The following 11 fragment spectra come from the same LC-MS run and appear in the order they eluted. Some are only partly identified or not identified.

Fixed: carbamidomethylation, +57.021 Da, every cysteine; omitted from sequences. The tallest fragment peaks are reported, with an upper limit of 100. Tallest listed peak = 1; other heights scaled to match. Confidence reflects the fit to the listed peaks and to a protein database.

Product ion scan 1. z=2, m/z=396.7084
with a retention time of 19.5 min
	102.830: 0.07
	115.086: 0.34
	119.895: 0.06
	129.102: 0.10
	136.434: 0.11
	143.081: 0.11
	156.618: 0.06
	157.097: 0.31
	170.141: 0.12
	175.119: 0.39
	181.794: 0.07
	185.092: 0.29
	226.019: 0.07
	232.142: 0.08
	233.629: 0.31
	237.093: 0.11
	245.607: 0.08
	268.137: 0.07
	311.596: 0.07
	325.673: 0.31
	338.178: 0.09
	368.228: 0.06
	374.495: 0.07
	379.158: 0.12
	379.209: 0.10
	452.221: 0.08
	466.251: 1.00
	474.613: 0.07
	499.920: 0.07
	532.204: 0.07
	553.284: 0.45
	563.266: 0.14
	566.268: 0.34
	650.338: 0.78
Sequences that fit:
* AAPSPHGR 0.98
Explained peaks:
y4 466.251
y6 650.338
y5 553.284
y1 175.119
a2 115.086
y6(2+) 325.673
int. PS-28 157.097
y4(2+) 233.629
int. PS 185.092
b2 143.081
y2 232.142
y5-18(2+) 268.137

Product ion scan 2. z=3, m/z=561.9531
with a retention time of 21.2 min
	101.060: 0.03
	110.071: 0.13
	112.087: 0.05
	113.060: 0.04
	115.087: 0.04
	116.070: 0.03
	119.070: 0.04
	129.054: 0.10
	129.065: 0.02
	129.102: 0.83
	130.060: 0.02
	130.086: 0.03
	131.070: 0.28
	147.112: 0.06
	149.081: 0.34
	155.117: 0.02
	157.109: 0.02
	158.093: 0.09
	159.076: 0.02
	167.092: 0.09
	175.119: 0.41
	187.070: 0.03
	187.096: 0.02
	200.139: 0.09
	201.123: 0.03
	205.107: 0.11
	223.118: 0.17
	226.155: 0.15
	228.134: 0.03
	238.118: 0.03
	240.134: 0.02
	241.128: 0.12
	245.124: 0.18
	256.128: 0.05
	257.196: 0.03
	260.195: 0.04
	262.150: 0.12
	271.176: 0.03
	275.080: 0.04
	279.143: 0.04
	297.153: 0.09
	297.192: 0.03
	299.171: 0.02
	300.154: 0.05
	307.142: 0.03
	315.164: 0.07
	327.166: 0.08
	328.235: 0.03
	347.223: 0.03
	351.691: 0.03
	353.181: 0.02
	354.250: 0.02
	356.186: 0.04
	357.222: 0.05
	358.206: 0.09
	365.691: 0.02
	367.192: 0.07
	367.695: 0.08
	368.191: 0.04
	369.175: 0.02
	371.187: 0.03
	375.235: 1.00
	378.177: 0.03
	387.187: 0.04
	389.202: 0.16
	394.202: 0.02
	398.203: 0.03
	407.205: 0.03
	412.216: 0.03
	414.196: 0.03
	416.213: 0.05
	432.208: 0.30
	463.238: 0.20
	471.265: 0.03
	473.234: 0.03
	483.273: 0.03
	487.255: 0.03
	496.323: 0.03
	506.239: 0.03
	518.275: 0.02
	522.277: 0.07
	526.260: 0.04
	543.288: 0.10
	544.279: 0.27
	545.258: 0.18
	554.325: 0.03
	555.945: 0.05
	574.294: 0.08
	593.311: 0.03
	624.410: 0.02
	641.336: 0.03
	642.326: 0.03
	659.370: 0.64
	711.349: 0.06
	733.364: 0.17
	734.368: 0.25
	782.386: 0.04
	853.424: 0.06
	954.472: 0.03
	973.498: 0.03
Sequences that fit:
* RHLDAHTAAHSQSPR 0.90
Explained peaks:
y1 175.119
imm. H 110.071
y1-17 158.093
y5 574.294
b4 522.277
y6 711.349
y8 853.424
imm. R-17 112.087
b7(2+) 416.213
p-18(3+) 555.945
y7 782.386
y6(2+) 356.186
b5 593.311
y4 487.255
y9 954.472
b7-18(2+) 407.205
b9 973.498
y1-18 157.109
b6(2+) 365.691

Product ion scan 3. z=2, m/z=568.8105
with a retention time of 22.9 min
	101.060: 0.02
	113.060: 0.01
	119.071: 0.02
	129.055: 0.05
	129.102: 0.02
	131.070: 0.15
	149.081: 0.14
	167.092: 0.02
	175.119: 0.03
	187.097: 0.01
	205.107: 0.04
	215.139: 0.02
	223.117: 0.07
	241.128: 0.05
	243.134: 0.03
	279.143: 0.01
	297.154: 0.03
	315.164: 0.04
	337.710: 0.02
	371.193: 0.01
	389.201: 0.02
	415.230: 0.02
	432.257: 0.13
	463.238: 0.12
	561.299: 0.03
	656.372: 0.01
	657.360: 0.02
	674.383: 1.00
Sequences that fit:
* KYNGLEEKR 0.65
Explained peaks:
y5 674.383
y3 432.257
y4 561.299
y1 175.119
int. LE 243.134
y3-17 415.230
int. LE-28 215.139
y5-17 657.360
y5-18 656.372

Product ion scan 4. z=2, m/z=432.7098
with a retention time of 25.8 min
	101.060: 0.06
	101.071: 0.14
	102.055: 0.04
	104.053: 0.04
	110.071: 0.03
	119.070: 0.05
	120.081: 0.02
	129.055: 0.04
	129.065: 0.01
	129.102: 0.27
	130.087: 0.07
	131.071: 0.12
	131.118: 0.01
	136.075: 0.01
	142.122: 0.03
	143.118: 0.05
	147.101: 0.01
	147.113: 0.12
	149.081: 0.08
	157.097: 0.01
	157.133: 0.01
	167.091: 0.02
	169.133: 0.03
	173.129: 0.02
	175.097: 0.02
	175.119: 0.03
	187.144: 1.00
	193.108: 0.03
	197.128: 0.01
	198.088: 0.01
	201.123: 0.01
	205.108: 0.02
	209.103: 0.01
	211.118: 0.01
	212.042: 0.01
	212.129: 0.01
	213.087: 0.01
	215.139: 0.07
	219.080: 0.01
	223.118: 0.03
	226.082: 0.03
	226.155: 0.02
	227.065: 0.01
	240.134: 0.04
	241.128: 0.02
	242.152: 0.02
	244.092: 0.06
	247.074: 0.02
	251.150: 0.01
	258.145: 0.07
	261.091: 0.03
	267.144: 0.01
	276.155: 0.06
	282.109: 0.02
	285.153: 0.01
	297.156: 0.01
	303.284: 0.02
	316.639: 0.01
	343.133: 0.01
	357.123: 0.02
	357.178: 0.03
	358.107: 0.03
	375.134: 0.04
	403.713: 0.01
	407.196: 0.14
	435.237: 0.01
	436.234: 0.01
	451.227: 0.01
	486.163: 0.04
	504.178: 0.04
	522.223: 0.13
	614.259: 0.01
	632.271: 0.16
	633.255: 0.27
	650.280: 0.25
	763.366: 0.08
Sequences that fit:
* TLQDMEK 0.99
Explained peaks:
a2 187.144
y5-17 633.255
y1-18 129.102
y5 650.280
y5-18 632.271
imm. Q 101.071
y3 407.196
y4 522.223
y1 147.113
y6 763.366
y2-18 258.145
y1-17 130.087
b2 215.139
int. QD 244.092
y2 276.155
int. QDM 375.134
imm. M 104.053
int. QDME 504.178
imm. E 102.055
int. LQD 357.178
int. ME 261.091
int. LQ 242.152
int. DM 247.074
int. DM-28 219.080
b2-18 197.128
y5-18(2+) 316.639

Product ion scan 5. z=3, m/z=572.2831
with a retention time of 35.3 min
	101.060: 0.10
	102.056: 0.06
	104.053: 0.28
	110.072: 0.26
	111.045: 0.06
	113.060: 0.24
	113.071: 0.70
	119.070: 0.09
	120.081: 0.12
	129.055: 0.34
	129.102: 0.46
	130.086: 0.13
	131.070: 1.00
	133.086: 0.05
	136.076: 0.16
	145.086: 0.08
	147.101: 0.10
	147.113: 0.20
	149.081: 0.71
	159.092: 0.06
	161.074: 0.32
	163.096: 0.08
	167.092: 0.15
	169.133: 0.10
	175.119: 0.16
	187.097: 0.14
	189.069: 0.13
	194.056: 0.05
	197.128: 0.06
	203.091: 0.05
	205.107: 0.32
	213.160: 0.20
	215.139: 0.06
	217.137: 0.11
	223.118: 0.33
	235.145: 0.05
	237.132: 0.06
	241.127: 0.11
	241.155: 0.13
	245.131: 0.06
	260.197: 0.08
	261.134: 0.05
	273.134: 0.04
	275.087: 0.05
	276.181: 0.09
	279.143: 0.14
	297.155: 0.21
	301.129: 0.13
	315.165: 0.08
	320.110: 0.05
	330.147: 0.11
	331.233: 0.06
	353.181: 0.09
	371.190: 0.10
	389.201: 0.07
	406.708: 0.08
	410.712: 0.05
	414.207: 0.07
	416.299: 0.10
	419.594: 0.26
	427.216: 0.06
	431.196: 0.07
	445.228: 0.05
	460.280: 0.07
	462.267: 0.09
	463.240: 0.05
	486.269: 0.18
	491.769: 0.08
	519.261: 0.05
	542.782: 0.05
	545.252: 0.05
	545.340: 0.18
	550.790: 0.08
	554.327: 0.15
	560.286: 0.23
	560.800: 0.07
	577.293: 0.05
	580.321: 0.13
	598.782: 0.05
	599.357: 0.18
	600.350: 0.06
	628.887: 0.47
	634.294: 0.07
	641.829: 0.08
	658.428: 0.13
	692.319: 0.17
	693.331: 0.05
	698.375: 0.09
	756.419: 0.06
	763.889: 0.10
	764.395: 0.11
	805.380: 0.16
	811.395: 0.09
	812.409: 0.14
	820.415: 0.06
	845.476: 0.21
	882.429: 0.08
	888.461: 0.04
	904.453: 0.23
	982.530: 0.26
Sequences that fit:
* GMMLYHHGSLQEALK 0.99
Explained peaks:
y1-18 129.102
a2 161.074
imm. M 104.053
y9 982.530
imm. H 110.072
y8 845.476
y1 147.113
imm. Y 136.076
b2 189.069
y1-17 130.086
y13(2+) 13C 764.395
y13(2+) 763.889
y12(2+) 698.375
y11(2+) 641.829
y9(2+) 491.769
y2 260.197
y4 460.280
imm. E 102.056
y14-18(2+) 820.415
y3 331.233
b3 320.110

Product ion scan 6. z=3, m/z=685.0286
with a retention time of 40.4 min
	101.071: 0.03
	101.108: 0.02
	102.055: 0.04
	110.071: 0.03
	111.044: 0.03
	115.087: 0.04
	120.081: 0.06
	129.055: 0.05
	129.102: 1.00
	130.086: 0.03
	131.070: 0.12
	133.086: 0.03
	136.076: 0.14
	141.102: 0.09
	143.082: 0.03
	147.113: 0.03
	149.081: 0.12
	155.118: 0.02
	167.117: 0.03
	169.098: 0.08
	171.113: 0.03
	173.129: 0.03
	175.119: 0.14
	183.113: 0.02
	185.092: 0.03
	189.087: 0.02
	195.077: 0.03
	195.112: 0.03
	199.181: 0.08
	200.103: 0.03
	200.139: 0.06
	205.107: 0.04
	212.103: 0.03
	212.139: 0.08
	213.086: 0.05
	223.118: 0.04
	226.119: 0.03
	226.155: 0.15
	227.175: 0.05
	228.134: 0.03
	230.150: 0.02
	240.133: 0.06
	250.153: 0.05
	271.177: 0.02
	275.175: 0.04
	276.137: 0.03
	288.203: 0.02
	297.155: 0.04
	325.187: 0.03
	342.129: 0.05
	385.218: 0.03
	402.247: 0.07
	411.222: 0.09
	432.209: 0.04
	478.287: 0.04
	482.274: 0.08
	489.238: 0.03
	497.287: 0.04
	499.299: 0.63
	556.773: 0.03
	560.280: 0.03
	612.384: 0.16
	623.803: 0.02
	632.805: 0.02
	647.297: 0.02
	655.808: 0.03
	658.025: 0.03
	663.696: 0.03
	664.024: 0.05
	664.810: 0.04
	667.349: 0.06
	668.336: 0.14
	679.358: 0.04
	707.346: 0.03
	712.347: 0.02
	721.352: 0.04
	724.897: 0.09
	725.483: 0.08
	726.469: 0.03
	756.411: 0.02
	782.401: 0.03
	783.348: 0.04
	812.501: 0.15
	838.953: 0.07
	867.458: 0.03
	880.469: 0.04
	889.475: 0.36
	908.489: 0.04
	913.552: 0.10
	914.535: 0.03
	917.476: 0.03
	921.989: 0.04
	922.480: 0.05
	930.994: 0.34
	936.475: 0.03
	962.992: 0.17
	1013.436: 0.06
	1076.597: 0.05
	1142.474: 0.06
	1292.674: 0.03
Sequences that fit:
* KM(ox)TLDRSEYTSLIPNLR 0.99
Explained peaks:
y4 499.299
y15(2+) 889.475
y16-64(2+) 930.994
y16(2+) 962.992
y5 612.384
y7 812.501
imm. Y 136.076
y1 175.119
y8 913.552
y12(2+) 724.897
int. LI-28 199.181
b2-64 212.139
y4-17 482.274
y3 402.247
y14(2+) 838.953
int. NL-28 200.139
p-64(3+) 13C 664.024
y9 1076.597
y4(2+) 250.153
int. LI 227.175
y15-18(2+) 880.469
p-17(3+) 679.358
imm. E 102.055
b11(2+) 664.810
b12(2+) 721.352
int. PN 212.103
y13(2+) 782.401
p-64(3+) 663.696
int. NL 228.134
int. IPN 325.187
b11-18(2+) 655.808
y11 1292.674
y3-17 385.218
b8(2+) 489.238
b2 276.137
y2-17 271.177
y2 288.203
a1 101.108
b12-18(2+) 712.347
int. TS 189.087

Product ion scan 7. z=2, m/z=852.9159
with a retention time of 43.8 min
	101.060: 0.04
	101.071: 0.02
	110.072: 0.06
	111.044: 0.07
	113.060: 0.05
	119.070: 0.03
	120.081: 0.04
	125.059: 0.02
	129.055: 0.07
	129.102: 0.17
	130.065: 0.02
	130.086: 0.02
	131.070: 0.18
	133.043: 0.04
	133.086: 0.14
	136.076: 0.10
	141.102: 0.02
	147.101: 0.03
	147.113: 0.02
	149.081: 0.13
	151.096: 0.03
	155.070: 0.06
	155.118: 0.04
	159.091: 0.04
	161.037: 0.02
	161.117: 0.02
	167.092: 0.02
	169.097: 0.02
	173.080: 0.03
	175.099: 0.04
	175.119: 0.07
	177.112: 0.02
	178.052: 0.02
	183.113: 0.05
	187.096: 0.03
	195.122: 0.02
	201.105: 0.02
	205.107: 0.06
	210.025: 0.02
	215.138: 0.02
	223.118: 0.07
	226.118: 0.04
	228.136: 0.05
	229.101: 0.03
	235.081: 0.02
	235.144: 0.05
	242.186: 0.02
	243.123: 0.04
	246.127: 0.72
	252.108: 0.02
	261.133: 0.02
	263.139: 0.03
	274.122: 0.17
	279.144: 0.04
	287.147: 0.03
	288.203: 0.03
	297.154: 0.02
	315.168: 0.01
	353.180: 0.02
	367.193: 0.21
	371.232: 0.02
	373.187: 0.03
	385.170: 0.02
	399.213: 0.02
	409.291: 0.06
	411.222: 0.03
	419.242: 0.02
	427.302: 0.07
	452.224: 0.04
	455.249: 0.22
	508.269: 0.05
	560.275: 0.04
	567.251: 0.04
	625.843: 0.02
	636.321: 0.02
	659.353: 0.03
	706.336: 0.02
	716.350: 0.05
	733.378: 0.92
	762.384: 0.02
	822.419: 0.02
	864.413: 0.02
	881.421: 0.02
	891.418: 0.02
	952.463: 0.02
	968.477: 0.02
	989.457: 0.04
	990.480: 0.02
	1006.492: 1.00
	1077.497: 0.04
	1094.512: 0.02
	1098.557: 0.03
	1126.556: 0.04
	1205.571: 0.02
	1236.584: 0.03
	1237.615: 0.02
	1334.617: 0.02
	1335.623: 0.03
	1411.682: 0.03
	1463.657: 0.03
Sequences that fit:
* LKEEQWEVEDLMR 0.90
Explained peaks:
y1 175.119
y8 1077.497
imm. W 159.091
y11 1463.657
y6-17(2+) 373.187
y6 762.384
y3 419.242
y7 891.418
y9 1205.571
b2 242.186
b3 371.232
imm. Q 101.071
y10 1334.617

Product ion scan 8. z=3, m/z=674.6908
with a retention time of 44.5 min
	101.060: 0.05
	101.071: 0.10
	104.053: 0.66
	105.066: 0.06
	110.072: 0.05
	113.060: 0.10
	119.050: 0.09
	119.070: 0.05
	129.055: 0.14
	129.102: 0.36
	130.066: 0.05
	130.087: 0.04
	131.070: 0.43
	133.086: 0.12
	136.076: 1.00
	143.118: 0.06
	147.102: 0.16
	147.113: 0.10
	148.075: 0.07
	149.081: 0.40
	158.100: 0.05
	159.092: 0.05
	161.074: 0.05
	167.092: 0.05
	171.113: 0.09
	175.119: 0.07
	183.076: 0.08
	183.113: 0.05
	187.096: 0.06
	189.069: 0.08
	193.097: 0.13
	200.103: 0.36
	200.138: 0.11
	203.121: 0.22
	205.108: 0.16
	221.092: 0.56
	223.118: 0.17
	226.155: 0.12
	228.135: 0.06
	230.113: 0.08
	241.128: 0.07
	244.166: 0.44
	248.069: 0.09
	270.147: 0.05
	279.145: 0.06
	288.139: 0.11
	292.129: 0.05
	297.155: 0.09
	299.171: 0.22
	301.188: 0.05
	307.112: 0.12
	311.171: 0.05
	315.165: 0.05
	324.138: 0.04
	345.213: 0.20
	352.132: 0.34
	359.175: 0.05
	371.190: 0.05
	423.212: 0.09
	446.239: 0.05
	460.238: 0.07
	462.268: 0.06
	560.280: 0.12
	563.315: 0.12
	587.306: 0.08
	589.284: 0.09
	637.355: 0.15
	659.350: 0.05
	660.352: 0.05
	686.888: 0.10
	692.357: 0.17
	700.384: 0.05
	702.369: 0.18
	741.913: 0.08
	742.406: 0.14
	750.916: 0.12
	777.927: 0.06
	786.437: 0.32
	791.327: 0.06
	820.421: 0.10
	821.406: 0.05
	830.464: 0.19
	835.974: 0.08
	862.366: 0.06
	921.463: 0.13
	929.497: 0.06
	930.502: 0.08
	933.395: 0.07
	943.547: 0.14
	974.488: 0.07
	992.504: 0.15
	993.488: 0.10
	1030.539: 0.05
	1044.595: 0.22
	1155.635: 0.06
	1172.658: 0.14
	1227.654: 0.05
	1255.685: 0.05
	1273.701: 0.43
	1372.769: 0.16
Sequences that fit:
* YGMVAQVTQTLKLEDTPK 0.99
Explained peaks:
imm. Y 136.076
imm. M 104.053
b2 221.092
y2 244.166
y11 1273.701
int. AQ 200.103
y1-18 129.102
b3 352.132
y14(2+) 786.437
int. VAQ 299.171
y9 1044.595
y3 345.213
y7 830.464
y6 702.369
y12 1372.769
y11(2+) 637.355
y10 1172.658
y8 943.547
y13-17(2+) 742.406
a2 193.097
y13(2+) 750.916
y2-18 226.155
int. QV-28 200.138
int. GMV 288.139
y1 147.113
y12(2+) 686.888
imm. Q 101.071
int. VA 171.113
y5 589.284
y15(2+) 835.974
int. TQ 230.113
int. GM 189.069
y13-18(2+) 741.913
y4 460.238
y10-17 1155.635
int. QV 228.135
int. VA-28 143.118
y14-17(2+) 777.927
y11-18 1255.685
int. GMVA 359.175
int. GM-28 161.074
y1-17 130.087
a3 324.138
Another precursor seems to contribute: SCLTEAEAAVATQETSTVR, charge 3, m/z 675.33; its peaks: y1 175.119, b2 248.069, y4 462.268, y5 563.315, y6 692.357, b7 791.327, y7 820.421, b8 862.366, y8 921.463, b9 933.395, y9 992.504

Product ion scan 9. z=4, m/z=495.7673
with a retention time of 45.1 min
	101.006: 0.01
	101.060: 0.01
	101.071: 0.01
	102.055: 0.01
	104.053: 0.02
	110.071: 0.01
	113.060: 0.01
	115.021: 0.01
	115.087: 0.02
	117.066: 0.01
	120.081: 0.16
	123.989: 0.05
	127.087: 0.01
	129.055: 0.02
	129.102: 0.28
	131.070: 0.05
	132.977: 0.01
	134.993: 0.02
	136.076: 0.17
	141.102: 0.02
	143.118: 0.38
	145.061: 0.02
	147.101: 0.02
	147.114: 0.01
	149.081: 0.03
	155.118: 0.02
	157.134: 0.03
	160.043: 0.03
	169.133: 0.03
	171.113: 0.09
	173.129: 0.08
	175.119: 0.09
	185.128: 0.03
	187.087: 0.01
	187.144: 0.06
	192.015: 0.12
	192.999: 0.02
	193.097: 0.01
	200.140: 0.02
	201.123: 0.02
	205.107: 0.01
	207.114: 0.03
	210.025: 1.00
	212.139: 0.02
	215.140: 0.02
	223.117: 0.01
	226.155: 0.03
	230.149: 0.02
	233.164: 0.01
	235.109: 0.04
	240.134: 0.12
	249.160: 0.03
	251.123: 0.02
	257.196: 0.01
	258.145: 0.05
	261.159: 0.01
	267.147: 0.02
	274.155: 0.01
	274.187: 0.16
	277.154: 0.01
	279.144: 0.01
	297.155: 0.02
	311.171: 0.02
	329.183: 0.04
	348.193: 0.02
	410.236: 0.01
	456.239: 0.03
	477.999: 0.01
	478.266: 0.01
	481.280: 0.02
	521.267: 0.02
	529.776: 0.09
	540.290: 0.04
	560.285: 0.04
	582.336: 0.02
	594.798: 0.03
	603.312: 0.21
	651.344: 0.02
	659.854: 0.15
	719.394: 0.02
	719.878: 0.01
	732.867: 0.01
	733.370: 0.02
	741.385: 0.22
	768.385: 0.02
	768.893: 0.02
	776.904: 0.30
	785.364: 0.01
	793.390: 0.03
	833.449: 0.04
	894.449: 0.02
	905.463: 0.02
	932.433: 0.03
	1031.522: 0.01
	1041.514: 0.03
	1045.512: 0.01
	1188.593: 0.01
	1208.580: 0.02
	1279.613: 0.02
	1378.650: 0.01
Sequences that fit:
* AVGSIAYLFFTNRHEVR 0.98
Explained peaks:
a2 143.118
y12(2+) 776.904
y11(2+) 741.385
y9(2+) 603.312
imm. Y 136.076
y2 274.187
imm. F 120.081
y10(2+) 659.854
int. GSI-18 240.134
b2 171.113
y1 175.119
y8(2+) 529.776
int. SI-28 173.129
int. GSI 258.145
int. GSIA 329.183
int. AY 235.109
y13(2+) 833.449
y4 540.290
int. AY-28 207.114
y7(2+) 456.239
int. YL-28 249.160
y9-17(2+) 594.798
int. IA 185.128
int. IA-28 157.134
y8-17 1041.514
y7-17 894.449
int. GS 145.061
int. SI 201.123
int. IAY 348.193
b4-18 297.155
y12-17(2+) 13C 768.893
a3 200.140
y12-17(2+) 768.385
y10-17(2+) 651.344
y15(2+) 905.463
b6-18 481.280
y11-17(2+) 13C 733.370
y8-17(2+) 521.267
b5-18 410.236
y9-17 1188.593
int. YL 277.154
int. LF 261.159
imm. H 110.071
int. LF-28 233.164
y11-17(2+) 732.867
imm. E 102.055
int. GS-28 117.066

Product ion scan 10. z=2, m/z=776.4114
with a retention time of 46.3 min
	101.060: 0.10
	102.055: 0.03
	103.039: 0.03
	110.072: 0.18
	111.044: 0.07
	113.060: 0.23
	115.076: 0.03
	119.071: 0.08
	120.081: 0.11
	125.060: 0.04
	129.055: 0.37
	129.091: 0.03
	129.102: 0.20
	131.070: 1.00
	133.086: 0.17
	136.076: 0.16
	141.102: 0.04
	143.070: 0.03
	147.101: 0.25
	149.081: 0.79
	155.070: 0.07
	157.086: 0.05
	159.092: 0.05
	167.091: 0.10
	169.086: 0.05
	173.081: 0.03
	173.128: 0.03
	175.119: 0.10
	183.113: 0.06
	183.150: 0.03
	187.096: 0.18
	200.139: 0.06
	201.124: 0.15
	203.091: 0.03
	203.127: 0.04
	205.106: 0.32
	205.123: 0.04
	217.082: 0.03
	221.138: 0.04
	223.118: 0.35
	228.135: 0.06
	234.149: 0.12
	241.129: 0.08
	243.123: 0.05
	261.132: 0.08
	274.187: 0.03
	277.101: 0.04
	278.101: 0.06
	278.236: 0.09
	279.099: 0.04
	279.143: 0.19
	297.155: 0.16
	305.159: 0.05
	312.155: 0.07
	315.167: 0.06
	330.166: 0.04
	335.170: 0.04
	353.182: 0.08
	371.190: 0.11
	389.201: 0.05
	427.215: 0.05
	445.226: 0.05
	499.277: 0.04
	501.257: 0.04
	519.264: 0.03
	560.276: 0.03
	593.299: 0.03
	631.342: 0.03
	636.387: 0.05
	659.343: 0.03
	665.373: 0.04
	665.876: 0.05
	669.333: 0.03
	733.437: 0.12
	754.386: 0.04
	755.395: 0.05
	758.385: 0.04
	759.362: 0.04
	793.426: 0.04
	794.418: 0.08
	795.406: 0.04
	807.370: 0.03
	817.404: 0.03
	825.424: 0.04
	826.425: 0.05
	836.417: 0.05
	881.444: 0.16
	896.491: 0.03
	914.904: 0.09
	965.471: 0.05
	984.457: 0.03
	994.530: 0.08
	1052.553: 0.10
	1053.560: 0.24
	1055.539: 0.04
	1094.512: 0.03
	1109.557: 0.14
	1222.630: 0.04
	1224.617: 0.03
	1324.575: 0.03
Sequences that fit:
* LSELDLSYNQLTR 0.90
Explained peaks:
imm. Y 136.076
y7 881.444
b2 201.124
y9 1109.557
y1 175.119
y8 994.530
y6 794.418
b3-18 312.155
b2-18 183.113
y6-17(2+) 389.201
y10 1222.630
b7 758.385
b3 330.166
a2 173.128
y5 631.342
imm. E 102.055

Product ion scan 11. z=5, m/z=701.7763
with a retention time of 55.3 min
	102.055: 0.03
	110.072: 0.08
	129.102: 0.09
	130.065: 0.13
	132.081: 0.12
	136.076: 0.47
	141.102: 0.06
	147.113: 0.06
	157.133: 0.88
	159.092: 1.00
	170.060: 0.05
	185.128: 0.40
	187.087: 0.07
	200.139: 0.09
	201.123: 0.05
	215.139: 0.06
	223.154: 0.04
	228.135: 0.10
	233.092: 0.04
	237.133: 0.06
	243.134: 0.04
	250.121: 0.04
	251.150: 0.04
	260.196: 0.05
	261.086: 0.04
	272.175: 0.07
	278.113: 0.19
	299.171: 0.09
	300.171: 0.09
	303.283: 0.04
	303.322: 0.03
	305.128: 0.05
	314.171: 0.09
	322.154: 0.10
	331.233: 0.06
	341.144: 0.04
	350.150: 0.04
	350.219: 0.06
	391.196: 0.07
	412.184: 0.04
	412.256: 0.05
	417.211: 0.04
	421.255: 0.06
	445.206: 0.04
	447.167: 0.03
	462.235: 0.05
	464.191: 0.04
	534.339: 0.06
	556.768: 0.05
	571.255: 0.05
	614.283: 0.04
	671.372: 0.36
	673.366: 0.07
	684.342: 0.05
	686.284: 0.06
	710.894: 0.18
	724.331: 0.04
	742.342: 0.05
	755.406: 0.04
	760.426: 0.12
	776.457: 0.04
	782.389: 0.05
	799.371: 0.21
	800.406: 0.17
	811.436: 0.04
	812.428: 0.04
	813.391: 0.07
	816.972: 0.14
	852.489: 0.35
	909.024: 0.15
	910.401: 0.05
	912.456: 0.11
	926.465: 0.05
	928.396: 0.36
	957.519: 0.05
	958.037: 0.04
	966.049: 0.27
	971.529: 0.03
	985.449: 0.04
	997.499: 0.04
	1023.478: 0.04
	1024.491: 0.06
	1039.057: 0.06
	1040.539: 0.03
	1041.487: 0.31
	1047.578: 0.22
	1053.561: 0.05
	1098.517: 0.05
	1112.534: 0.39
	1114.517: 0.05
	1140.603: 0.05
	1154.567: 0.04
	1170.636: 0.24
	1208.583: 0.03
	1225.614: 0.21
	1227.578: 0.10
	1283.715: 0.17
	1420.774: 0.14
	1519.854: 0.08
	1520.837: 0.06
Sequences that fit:
* ALELDRNNADLWYNLAIVHIELKEPNEALK 0.99
Explained peaks:
imm. W 159.092
a2 157.133
imm. Y 136.076
b2 185.128
b10 1112.534
y6 671.372
y15(2+) 852.489
y17(2+) 966.049
y10 1170.636
y18(2+) 1047.578
b11 1225.614
int. YN 278.113
y12(2+) 710.894
y11 1283.715
y7 800.406
y16(2+) 909.024
y14(2+) 816.972
y12 1420.774
y13(2+) 760.426
int. WY-28 322.154
int. NL 228.135
b3 314.171
int. LW 300.171
y1-18 129.102
int. NLA 299.171
int. NL-28 200.139
imm. H 110.072
y13 1519.854
int. YNL 391.196
int. LW-28 272.175
int. IVH 350.219
y1 147.113
int. VH 237.133
int. LE-28 215.139
y18-17(2+) 1039.057
y3 331.233
int. AIVH 421.255
b8 926.465
y2 260.196
int. YNLA 462.235
b10(2+) 556.768
int. NLAI 412.256
b7 812.428
int. HI 251.150
int. WYN 464.191
int. LE 243.134
int. PNEA 412.184
int. HI-28 223.154
b9 997.499
int. EPN 341.144
int. WY 350.150
imm. E 102.055
b11-17 1208.583

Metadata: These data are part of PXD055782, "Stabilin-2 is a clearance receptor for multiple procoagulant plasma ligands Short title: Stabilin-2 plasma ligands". The sample was obtained from Homo sapiens. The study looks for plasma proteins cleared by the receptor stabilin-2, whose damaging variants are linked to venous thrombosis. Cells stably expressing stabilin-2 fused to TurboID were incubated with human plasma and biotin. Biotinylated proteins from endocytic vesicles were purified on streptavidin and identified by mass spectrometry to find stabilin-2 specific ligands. Sample conditions: material: cultured cells incubated with human plasma; treatment: human plasma and biotin (TurboID proximity labeling); extract: streptavidin pull-down of biotinylated proteins. Enzymatic digestion was performed using trypsin. Run on Q Exactive, fragmented with HCD.